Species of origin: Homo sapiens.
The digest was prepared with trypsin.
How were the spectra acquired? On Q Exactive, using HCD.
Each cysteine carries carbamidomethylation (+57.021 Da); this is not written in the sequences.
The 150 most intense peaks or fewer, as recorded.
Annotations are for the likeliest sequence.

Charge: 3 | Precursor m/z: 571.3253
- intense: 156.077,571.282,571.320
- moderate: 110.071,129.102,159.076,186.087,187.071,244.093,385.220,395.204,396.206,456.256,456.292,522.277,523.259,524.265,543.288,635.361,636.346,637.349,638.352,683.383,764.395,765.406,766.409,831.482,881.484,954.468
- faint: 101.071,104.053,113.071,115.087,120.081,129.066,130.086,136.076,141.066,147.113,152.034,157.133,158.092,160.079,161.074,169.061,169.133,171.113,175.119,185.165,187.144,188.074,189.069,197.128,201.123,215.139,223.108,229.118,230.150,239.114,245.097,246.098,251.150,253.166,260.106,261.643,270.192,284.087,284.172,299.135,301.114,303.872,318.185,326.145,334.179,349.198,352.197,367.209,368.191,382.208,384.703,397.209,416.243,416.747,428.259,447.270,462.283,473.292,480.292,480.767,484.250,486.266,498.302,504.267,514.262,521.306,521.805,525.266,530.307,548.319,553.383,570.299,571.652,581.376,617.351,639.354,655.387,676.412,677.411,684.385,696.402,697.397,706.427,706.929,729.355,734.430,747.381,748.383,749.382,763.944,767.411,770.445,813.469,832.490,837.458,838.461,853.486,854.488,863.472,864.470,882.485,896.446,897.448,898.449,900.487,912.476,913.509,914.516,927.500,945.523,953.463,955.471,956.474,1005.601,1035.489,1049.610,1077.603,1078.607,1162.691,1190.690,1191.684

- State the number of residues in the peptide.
  The peptide is 15 residues long.

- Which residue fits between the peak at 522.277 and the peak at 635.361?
  Peak-to-peak difference 113.084; matches leucine or isoleucine (L/I), residue mass 113.084.

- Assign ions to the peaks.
  156.077 (y1 +H), 284.172 (y2 +K), 385.220 (y3 +T), 522.277 (y4 +H), 261.643 (y4++), 635.361 (y5 +I), 318.185 (y5++), 734.430 (y6 +V), 831.482 (y7 +P), 416.243 (y7++), 706.427 (y12++), 763.944 (y13++ +D), 186.087 (b2 +GQ), 301.114 (b3 +D), 683.383 (b6 +IRI), 881.484 (b8 +PT), 1077.603 (b10 +PV), 1190.690 (b11 +I), 367.209 (y3-H2O), 368.191 (y3-NH3), 504.267 (y4-H2O), 617.351 (y5-H2O), 813.469 (y7-H2O), 169.061 (b2-NH3), 284.087 (b3-NH3), 382.208 (b7-NH3++), 863.472 (b8-H2O), 480.767 (b9-H2O++), 158.092 (a2), 655.387 (a6), 853.486 (a8), 1049.610 (a10), 1162.691 (a11), 352.197 (internal IHT), 447.270 (internal PVIH), 480.292 (internal IHTK), 498.302 (internal DIRI), 548.319 (internal PVIHT), 676.412 (internal PVIHTK), 101.071 (immonium Q), 110.071 (immonium H), 416.747 (y7++ 13C), 677.411 (internal PVIHTK 13C), 684.385 (b6 13C), 706.929 (y12++ 13C), 832.490 (y7 13C), 854.488 (a8 13C), 864.470 (b8-H2O 13C), 882.485 (b8 13C), 1078.607 (b10 13C), 1191.684 (b11 13C)

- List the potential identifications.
  1. GQDIRIPTPVIHTKH	99%
Further peaks fit a co-eluting peptide: DAGMQLQGYR [z=2] - 175.119 (y1), 187.071 (b2), 244.093 (b3), 395.204 (y3), 523.259 (y4), 636.346 (y5)